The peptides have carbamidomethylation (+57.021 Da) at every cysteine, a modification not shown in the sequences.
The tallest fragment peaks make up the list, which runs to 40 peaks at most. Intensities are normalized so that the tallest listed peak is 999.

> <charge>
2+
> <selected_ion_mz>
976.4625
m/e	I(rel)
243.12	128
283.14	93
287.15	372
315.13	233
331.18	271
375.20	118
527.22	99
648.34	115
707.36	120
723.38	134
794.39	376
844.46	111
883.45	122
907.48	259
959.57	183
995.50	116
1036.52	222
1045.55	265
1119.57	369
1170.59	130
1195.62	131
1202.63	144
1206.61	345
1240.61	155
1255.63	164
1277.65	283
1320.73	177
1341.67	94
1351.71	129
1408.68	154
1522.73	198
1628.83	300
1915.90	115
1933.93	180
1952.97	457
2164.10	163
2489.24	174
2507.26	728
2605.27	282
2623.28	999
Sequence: unknown

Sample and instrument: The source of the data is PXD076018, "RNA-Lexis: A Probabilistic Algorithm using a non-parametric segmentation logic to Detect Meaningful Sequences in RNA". The sample was taken from Homo sapiens. Proteins were digested with trypsin. The experiment used Orbitrap Exploris 480 as its mass spectrometer. Multiply charged fragments may be listed at their singly charged m/z, since the data were charge-deconvoluted.